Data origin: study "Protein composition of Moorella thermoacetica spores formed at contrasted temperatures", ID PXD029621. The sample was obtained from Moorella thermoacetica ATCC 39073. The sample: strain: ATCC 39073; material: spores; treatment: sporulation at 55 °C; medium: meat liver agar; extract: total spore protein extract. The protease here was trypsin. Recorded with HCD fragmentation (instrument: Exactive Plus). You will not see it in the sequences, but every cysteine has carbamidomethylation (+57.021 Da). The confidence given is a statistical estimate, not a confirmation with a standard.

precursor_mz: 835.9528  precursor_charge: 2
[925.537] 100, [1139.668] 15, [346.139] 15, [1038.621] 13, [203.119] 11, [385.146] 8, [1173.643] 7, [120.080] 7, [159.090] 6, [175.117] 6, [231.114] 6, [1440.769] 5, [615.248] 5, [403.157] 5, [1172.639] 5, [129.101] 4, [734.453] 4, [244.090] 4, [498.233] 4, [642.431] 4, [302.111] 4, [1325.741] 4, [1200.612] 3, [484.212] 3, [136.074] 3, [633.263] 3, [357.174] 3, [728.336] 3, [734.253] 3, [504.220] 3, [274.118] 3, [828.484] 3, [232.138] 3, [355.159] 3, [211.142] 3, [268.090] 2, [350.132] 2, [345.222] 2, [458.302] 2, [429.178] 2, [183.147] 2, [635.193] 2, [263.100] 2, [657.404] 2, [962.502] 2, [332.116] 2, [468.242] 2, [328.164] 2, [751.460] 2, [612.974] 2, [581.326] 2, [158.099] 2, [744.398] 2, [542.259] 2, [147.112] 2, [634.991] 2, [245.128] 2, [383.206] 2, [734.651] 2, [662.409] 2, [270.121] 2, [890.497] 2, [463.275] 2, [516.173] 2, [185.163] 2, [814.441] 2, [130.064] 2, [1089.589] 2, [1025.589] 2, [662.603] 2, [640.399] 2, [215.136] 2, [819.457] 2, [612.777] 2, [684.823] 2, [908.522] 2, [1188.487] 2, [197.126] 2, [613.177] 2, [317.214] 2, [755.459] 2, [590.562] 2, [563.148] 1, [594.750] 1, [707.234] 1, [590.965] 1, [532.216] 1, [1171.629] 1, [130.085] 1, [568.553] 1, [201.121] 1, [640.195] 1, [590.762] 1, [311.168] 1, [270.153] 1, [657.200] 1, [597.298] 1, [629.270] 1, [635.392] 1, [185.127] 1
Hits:
- MVDWTIPGEAIILGR (high, 99%)
Molecular formula: C76H123N19O21S; Calculated monoisotopic mass: 1669.8862 Da; Precursor error: +2.9 ppm; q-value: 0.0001; Residues the ladder does not order: M1-V2, G8-I11
Fragment ions: 159.090 imm(W), 175.117 y1, 183.147 IP-CO internal, 185.127 AI internal, 197.126 TI-H2O internal, 203.119 a2, 211.142 IP internal, 215.136 TI internal, 231.114 b2, 232.138 y2, 274.118 DW-CO internal, 302.111 DW internal, 345.222 y3, 346.139 b3, 355.159 PGEA internal, 385.146 DWT-H2O internal, 403.157 DWT internal, 458.302 y4, 463.275 y9++, 468.242 PGEAI internal, 504.220 a4, 532.216 b4, 581.326 PGEAII internal, 615.248 b5-H2O, 633.263 b5, 728.336 b6-H2O, 828.484 y8, 925.537 y9, 1038.621 y10, 1139.668 y11, 1325.741 y12, 1440.769 y13